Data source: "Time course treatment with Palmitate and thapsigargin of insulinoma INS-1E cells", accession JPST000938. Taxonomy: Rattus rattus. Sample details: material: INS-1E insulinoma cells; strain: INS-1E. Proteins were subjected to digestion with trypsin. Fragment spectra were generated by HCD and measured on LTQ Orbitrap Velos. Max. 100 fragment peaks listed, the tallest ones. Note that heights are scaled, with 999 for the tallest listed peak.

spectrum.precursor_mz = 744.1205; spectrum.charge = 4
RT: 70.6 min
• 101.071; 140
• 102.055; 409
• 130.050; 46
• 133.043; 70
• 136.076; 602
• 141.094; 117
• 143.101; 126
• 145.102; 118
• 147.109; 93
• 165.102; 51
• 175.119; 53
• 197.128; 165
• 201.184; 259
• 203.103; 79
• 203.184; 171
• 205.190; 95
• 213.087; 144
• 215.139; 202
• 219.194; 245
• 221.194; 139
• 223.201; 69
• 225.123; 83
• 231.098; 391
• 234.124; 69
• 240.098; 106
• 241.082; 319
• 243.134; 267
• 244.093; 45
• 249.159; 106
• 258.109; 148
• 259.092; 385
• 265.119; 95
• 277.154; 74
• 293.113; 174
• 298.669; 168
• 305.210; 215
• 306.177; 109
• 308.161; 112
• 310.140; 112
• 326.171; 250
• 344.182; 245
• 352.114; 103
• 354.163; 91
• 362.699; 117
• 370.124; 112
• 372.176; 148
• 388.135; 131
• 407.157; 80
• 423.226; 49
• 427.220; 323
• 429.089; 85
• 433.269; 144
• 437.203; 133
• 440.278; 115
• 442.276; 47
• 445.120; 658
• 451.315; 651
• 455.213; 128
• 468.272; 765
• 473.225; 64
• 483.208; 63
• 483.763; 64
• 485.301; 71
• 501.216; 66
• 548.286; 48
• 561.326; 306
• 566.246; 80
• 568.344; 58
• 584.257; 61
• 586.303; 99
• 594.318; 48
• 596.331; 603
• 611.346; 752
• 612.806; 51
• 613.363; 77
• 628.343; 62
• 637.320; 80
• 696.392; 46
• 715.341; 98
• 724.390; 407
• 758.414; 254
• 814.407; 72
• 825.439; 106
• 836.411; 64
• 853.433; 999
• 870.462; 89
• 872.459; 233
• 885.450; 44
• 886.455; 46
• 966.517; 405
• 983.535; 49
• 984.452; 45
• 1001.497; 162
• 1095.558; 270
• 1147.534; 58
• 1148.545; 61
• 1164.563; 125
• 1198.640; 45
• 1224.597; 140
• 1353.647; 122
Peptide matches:
1. [iTRAQ8plex]-YQQELEEEITELYENFC[Carbamidomethyl]K[iTRAQ8plex]	99%
Mods: an iTRAQ 8-plex tag on the N-terminus, carbamidomethylation on C17 and an iTRAQ 8-plex tag on K18
Molecular formula: C118[13C]14H201N29[15N]2O44S
Error: -1.5 ppm
Intensity explained: 69%
Cleavages seen: 14 of 17
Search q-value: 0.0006
Order not shown by the fragments: I9-L12
Matched peaks: y1 +K[iTRAQ8plex] at 451.315, y2 +C[Carbamidomethyl] at 611.346, y2(2+) at 306.177, y3 +F at 758.414, y4 +N at 872.459, y5 +E at 1001.497, y6 +Y at 1164.563, b1 +[iTRAQ8plex]-Y at 468.272, b2 +Q at 596.331, b3 +Q at 724.390, b4 +E at 853.433, b5 +L at 966.517, b6 +E at 1095.558, b7 +E at 1224.597, b8 +E at 1353.647, y2-NH3 at 594.318, y6-NH3 at 1147.534, b4-NH3 at 836.411, a1 at 440.278, a3 at 696.392, a4 at 825.439, internal IT-H2O at 197.128, internal TE-CO at 203.103, internal TE-H2O at 213.087, internal IT at 215.139, internal EL-H2O at 225.123, internal TE at 231.098, internal QE-H2O at 240.098, internal EE-H2O at 241.082, internal EL at 243.134, internal EN at 244.093, internal LY-CO at 249.159, internal QE at 258.109, internal EE at 259.092, internal YE-CO at 265.119, internal LY at 277.154, internal YE at 293.113, internal EIT-H2O at 326.171, internal EIT at 344.182, internal ELE-H2O at 354.163, internal EEE-H2O at 370.124, internal ELE at 372.176, internal EEE at 388.135, internal YEN at 407.157, internal EEIT at 473.225, internal ELEE at 501.216, imm Q at 101.071, imm E at 102.055, imm C(cam) at 133.043, imm Y at 136.076, cleaved tag at 305.210, y6-NH3 M+1 at 1148.545